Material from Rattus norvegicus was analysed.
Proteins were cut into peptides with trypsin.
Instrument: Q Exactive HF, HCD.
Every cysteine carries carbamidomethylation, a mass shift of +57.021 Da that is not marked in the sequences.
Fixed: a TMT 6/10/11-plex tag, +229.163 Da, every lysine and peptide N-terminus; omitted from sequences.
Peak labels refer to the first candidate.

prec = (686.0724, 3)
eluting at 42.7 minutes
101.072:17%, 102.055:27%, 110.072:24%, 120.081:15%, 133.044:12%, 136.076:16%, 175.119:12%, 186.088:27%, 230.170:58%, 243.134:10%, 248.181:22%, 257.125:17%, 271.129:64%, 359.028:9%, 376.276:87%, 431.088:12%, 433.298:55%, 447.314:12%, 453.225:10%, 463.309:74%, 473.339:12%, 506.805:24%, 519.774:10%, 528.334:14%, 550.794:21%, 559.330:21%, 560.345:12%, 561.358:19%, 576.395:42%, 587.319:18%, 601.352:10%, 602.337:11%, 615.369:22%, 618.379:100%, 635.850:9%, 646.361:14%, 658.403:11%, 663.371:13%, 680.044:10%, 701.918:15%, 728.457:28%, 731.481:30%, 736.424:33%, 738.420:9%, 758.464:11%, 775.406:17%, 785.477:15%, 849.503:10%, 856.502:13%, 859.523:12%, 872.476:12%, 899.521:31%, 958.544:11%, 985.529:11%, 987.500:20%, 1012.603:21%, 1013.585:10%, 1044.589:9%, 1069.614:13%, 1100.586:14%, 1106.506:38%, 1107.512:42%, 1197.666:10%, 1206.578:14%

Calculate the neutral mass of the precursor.
Subtract 1.00728 from the m/z and multiply the result by 3: 2055.195 Da.

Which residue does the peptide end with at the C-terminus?
The residue is lysine (K).

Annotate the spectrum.
- y1+ +K, 376.276
- y2+ +G, 433.298
- y3+ +Q, 561.358
- y4+ +G, 618.379
- y6+ +QL, 859.523
- y8+ +GQ, 1044.589
- b3+ +AVQ, 528.334
- b4+ +S, 615.369
- b5+ +I, 728.457
- b6+ +G, 785.477
- b7+ +N, 899.521
- b8+ +L, 1012.603
- b9+ +G, 1069.614
- b10+ +Q, 1197.666
- y4-NH3+, 601.352
- immonium Q, 101.072
- cleaved tag, 230.170

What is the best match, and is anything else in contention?
AVQSIGNLGQQLGQGK
Posterior probability: 0.99

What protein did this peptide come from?
RAS protein activator like 1 (Rasal1, D3ZHY9), residues 504 to 519.

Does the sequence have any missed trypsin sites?
Zero.